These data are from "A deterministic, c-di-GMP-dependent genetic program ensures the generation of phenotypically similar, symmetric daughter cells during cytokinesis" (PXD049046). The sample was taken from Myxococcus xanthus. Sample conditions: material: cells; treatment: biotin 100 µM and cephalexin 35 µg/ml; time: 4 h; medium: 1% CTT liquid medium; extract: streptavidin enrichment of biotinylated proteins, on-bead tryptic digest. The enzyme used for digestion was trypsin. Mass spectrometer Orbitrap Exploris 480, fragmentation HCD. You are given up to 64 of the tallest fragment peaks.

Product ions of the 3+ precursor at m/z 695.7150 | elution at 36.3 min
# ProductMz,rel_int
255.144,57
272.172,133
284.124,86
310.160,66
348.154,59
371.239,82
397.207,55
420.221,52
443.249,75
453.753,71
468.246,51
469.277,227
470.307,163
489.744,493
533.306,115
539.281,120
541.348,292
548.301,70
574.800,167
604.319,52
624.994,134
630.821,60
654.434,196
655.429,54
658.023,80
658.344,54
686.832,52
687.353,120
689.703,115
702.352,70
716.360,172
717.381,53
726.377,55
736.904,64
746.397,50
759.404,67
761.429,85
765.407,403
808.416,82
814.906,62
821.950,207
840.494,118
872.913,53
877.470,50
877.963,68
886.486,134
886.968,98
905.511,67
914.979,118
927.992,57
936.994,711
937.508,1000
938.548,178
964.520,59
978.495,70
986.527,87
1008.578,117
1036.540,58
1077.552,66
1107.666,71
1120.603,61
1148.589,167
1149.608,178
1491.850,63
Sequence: LVTELGVLDVAPGEIAVVPR + a potassium ion in place of a proton (+37.956 Da) (site open)
Conf.: 90%
Source protein: Homogentisate 1,2-dioxygenase (hmgA, Q1D8L9)
Annotation:
255.144  y2-NH3+
272.172  y2+
284.124  PGE internal
371.239  y3+
397.207  PGEI internal
443.249  b4+
468.246  PGEIA internal
469.277  y9++
470.307  y4+
541.348  y5+
630.821  y12++
654.434  y6+
658.023  y19+++
687.353  y13++
689.703  p-H2O+++
736.904  y14++
765.407  y15++
821.950  y16++
840.494  y8+
877.470  y17-H2O++
877.963  y17-NH3++
886.486  y17++
927.992  y18-H2O++
936.994  y18++
978.495  b9+
986.527  y19++
1008.578  y10+
1077.552  b10+
1107.666  y11+
1120.603  a11+
1148.589  b11+